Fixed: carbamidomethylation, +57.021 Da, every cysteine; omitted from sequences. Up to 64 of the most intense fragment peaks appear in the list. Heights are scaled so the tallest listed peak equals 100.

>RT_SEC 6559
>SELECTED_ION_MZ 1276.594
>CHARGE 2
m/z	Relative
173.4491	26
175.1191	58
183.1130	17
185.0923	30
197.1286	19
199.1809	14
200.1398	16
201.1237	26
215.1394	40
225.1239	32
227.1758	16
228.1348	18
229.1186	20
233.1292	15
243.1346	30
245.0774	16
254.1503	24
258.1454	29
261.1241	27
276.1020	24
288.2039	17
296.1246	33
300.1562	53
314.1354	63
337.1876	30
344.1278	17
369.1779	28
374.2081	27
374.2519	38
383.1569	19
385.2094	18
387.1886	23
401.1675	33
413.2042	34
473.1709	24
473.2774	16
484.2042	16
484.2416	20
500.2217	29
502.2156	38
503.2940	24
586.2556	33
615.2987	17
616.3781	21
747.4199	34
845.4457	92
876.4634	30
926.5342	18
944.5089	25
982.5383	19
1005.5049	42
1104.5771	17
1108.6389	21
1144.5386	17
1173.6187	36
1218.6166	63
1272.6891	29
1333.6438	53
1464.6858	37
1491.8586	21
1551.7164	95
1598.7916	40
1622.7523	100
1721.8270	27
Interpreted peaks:
175.1191	y1
374.2519	y3
503.2940	y4
616.3781	y5
747.4199	y6
876.4634	y7
1005.5049	y8
1104.5771	y9
1218.6166	y10
1333.6438	y11
1464.6858	y12
1551.7164	y13
1622.7523	y14
1721.8270	y15
243.1346	b2
300.1562	b3
225.1239	b2-H2O
500.2217	b5-H2O
215.1394	a2
185.0923	SP internal
200.1398	AK internal
201.1237	EV-CO internal
229.1186	EV internal
258.1454	VAS internal
276.1020	GMS internal
296.1246	PSE-H2O internal
314.1354	PSE internal
387.1886	SEVA internal
401.1675	SPSE internal
413.2042	PSEV internal
484.2416	PSEVA internal
Peptide candidates:
1. ELGMSPSEVASMDNVEEMLEAKR (confidence 98%)
Intensity explained: 59% | Backbone bonds with an ion: 16 of 22 | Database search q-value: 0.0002 | Source protein: Uncharacterized protein (HMPREF0397_2094, D5RFV9) | Protein positions: 68-90 | Protein's organism: Fusobacterium nucleatum | Observed mass: 2551.173 Da

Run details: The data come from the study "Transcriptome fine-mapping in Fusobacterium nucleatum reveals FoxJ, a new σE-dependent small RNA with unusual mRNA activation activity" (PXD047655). Origin (species): Fusobacterium nucleatum subsp. nucleatum ATCC 23726. Sample conditions: strain: ATCC 23726; material: cells; genome: NZ_CP028109.1. Proteins were cut into peptides with trypsin. Fragmentation: HCD; instrument: Orbitrap Fusion.